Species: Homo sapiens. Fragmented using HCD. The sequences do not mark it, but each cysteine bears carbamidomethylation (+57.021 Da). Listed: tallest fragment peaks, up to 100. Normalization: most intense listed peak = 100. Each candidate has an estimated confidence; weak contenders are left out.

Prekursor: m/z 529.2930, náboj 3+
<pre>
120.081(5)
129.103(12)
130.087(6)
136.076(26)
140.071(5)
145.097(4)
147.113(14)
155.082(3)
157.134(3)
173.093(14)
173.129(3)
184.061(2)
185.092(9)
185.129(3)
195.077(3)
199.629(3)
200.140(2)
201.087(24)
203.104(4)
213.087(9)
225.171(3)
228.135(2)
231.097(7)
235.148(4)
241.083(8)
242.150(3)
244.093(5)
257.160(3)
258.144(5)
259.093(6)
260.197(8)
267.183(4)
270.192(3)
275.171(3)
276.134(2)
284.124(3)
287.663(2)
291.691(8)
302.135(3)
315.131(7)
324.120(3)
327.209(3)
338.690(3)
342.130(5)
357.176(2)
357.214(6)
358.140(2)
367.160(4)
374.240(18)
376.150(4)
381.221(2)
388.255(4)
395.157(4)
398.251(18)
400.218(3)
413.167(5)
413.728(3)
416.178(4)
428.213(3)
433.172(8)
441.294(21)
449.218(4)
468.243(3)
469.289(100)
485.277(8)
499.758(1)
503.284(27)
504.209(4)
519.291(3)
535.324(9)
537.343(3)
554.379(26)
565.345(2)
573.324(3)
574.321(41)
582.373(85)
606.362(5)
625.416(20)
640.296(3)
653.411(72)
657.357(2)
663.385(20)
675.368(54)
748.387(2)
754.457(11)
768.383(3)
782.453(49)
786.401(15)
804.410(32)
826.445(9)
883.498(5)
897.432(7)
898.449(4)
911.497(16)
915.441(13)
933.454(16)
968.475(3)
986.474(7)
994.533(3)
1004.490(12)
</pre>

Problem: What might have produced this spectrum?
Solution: RIQALAEETAQ(+0.98)NLK (0.99)

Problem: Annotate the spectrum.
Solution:
y1-H2O	129.10
y1-NH3	130.09
TA-CO internal	145.10
y1	147.11
TA-H2O internal	155.08
AL-CO internal	157.13
TA internal	173.09
AL internal	185.13
b3^2	199.63
NL-CO internal	200.14
AE internal	201.09
NL internal	228.14
b4^2	235.15
EE-H2O internal	241.08
IQ internal	242.15
Q(+0.98)N internal	244.09
EE internal	259.09
y2	260.20
b2	270.19
ETA-H2O internal	284.12
y5^2	287.66
b5^2	291.69
ETA internal	302.14
AQ(+0.98)N internal	315.13
b6^2	327.21
Q(+0.98)NL internal	357.18
y3-NH3	357.21
y3	374.24
b3-NH3	381.22
b3	398.25
TAQ(+0.98)N internal	416.18
AQ(+0.98)NL internal	428.21
a4	441.29
b4	469.29
y4	503.28
a5	554.38
b5-NH3	565.35
y5	574.32
b5	582.37
a6	625.42
b6	653.41
y6-H2O	657.36
y6	675.37
a7	754.46
b7	782.45
y7-H2O	786.40
y7	804.41
a8	883.50
b8	911.50
y8-H2O	915.44
y8	933.45
y9-H2O	986.47
b9-H2O	994.53
y9	1004.49
Probably co-isolated: ETYGAFLQK, charge 2, m/z 528.77; its peaks: b2 231.10, y2 275.17, y3 388.26, y4 535.32, y5 606.36, y6 663.39, y7 826.45